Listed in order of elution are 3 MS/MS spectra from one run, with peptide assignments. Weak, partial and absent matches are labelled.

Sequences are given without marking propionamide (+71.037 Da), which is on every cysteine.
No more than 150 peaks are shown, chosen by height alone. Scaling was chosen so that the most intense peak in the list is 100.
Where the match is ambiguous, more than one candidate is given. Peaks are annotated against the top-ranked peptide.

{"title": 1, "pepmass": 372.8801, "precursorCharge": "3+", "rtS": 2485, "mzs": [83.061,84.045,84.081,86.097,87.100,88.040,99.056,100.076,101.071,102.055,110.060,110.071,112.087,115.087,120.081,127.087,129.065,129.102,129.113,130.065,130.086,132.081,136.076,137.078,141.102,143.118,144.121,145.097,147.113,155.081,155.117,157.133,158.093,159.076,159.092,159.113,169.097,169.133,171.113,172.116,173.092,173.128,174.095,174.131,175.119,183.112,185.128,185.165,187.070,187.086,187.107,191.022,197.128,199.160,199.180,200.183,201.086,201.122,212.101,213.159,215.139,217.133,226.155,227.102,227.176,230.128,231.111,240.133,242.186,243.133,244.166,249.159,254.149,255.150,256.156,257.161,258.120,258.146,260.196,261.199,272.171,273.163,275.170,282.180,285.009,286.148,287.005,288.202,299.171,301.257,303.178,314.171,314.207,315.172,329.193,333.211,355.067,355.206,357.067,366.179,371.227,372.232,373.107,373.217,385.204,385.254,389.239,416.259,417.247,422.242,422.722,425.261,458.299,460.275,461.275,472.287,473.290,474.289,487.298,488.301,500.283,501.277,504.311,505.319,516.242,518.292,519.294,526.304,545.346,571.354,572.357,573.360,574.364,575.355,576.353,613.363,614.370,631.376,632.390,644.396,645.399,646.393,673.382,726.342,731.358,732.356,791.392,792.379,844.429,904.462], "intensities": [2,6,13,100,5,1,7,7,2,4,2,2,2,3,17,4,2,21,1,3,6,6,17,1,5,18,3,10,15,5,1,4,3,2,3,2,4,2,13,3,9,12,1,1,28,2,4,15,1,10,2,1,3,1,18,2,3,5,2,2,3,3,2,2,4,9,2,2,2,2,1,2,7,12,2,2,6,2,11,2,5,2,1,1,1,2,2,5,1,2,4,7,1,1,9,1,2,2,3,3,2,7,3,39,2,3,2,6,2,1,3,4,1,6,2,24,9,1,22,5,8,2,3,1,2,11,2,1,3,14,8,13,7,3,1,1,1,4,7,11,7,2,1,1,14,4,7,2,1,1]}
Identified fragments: none made
Best hit: unknown

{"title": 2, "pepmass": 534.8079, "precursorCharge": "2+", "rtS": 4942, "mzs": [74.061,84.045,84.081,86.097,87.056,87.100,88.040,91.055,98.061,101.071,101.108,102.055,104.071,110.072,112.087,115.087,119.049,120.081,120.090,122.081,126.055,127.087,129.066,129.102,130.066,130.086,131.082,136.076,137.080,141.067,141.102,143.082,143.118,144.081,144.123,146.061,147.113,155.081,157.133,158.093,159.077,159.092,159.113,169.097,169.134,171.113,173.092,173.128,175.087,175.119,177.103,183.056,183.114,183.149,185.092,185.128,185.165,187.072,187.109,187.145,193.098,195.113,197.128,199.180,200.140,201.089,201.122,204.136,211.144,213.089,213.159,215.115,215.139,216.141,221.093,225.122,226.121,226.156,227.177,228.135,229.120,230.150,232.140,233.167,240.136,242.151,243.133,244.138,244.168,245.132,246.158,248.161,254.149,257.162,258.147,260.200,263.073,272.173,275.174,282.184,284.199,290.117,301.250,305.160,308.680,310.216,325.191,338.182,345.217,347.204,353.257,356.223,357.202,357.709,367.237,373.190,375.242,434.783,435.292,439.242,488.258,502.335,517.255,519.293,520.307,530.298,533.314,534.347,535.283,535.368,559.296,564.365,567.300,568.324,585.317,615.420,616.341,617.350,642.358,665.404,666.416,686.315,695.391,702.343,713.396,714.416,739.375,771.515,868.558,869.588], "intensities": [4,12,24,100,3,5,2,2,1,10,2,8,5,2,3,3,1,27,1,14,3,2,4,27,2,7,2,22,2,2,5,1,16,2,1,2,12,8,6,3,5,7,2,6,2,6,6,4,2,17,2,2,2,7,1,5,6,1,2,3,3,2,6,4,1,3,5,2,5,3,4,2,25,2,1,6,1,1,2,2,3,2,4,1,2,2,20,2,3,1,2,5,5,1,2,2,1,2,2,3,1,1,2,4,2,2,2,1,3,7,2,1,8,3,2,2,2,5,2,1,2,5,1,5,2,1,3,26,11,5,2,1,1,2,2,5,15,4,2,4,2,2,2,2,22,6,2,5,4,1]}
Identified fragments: 147.113: y1 | 275.174: y2 | 519.293: y4 | 616.341: y5 | 308.680: y5²⁺ | 713.396: y6 | 357.202: y6²⁺ | 243.133: b2 | 356.223: b3 | 129.102: y1-H2O | 130.086: y1-NH3 | 257.162: y2-H2O | 258.147: y2-NH3 | 225.122: b2-H2O | 102.055: a1 | 215.139: a2 | 84.045: imm(E-H2O) | 84.081: imm(K-NH3) | 86.097: imm(L/I) | 101.071: imm(Q) | 101.108: imm(K) | 120.081: imm(F) | 87.100: imm(L/I) 13C | 216.141: a2 13C | 244.138: b2 13C | 617.350: y5 13C
Best hit: ELLPPPFQK (75%); or other (25%)

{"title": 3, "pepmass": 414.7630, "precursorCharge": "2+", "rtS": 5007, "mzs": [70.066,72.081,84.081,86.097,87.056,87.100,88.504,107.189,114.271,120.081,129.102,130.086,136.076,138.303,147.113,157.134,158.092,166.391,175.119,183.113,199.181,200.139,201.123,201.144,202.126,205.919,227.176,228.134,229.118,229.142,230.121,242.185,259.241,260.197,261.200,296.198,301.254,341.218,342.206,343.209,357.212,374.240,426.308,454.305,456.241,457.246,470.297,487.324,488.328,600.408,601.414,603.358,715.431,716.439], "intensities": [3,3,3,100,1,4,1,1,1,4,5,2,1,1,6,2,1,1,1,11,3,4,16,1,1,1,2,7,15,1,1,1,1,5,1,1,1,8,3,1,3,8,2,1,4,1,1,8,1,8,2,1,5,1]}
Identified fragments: 147.113: y1 | 260.197: y2 | 487.324: y4 | 600.408: y5 | 229.118: b2 | 342.206: b3 | 129.102: y1-H2O | 130.086: y1-NH3 | 242.185: y2-H2O | 470.297: y4-NH3 | 201.123: a2 | 199.181: int. LL-CO | 200.139: int. QV-CO | 227.176: int. LL | 228.134: int. QV | 341.218: int. LQV | 454.305: int. LLQV | 72.081: imm(V) | 84.081: imm(K-NH3) | 86.097: imm(L/I) | 87.100: imm(L/I) 13C | 201.144: int. QV-CO 13C | 202.126: a2 13C | 230.121: b2 13C | 261.200: y2 13C | 488.328: y4 13C | 601.414: y5 13C
Best hit: DLLQVLK (50%); or other (50%)

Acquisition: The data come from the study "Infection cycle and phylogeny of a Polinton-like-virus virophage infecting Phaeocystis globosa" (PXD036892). Conditions of this sample: method: Q Exactive HF. Digestion of the proteins employed trypsin. Fragmentation technique: HCD.